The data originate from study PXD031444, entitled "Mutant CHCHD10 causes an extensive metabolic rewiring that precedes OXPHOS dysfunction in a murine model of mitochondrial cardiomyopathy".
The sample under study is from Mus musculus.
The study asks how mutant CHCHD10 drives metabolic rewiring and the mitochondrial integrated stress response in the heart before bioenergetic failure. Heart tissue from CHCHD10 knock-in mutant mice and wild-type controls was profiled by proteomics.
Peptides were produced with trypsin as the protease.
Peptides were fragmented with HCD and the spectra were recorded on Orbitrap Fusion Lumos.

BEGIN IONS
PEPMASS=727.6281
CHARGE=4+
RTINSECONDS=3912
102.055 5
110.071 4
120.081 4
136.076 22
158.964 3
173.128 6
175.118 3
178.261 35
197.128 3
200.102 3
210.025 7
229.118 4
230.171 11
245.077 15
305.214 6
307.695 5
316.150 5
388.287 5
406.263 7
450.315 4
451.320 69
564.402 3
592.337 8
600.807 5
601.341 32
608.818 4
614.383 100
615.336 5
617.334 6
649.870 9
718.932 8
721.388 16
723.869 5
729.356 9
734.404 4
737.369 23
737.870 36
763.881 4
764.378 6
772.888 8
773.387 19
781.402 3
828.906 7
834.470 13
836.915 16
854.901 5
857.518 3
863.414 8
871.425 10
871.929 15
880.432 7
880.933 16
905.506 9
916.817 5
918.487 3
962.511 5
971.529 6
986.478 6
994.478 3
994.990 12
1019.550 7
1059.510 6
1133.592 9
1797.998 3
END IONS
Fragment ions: y1 +K[+304.2071] at 451.320, y2 +Y at 614.383, y2²⁺ at 307.695, y5 +DEI at 971.529, b1 +[+304.2071]-T at 406.263, b2 +W at 592.337, b3 +E at 721.388, b4 +L at 834.470, b5 +A at 905.506, b6 +N at 1019.550, b7 +N at 1133.592, int(SID) at 316.150, imm(E) at 102.055, imm(Y) at 136.076, cleaved tag at 305.214
Sequence: [+304.2071]-TWELANNM[+15.9949]QEAQSIDEIYK[+304.2071] (0.90)
PTMs: a TMTpro tag on the N-terminus, oxidation on M8 and a TMTpro tag on K19
Mass error: +7.4 ppm
Cleavages seen: 10 of 18
From protein: COP9 signalosome complex subunit 5 (Cops5, O35864)
Position in protein: 12-30
Order taken from the database: M8-I14, D15-I17